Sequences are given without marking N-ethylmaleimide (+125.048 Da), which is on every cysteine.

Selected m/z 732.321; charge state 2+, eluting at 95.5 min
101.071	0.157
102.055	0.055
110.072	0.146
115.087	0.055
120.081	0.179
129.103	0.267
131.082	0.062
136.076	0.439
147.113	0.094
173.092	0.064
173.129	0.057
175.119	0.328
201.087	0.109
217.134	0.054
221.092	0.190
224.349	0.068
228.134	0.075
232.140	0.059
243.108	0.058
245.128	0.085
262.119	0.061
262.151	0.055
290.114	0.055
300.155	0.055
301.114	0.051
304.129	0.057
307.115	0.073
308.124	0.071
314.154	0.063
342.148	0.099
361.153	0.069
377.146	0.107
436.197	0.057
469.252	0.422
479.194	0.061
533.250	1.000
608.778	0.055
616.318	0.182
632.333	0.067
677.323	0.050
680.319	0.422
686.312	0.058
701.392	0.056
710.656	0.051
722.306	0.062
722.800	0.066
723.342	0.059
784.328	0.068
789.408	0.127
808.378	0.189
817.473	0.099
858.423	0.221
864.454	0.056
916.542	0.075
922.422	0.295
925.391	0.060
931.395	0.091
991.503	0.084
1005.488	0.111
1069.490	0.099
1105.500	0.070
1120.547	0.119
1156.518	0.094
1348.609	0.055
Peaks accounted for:
101.071  imm Q
120.081  imm F
136.076  imm Y
175.119  y1
217.134  int. FP-CO
221.092  b2
243.108  int. NQ
245.128  int. FP
262.119  int. FN
290.114  b3-H2O
308.124  b3
377.146  b4-H2O
436.197  y3
469.252  y4-CH4SO
533.250  y4
616.318  y5-CH4SO
680.319  y5
784.328  b7
808.378  y6
858.423  y7-CH4SO
922.422  y7
931.395  b8
1005.488  y8-CH4SO
1069.490  y8
1156.518  y9
Top hit: YGSSFNQFPNM(ox)R 0.99
Modified residues: oxidation on M11
Molecular formula: C64H90N18O20S
Theoretical neutral mass: 1462.6299 Da
Matched intensity: 63%
Cleavages seen: 9 of 11
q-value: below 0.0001
Protein match: Phosphatidylinositol 4-kinase alpha (Pi4KIIIalpha, Q9U1K8)
Precursor neutral mass: 1462.627 Da
Residues whose order the peaks leave open: Y1-G2, N10-M11

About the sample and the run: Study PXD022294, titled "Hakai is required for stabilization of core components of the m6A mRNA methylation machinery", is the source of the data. Species: Drosophila melanogaster. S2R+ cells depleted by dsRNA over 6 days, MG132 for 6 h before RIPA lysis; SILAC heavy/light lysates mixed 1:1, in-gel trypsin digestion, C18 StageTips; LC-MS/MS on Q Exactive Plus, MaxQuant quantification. Recorded for this sample: strain: S2R+; material: cells; genotype: control knockdown (lacZ dsRNA). Digestion protease: trypsin. The instrument in this experiment was Q Exactive Plus; ions were fragmented by HCD.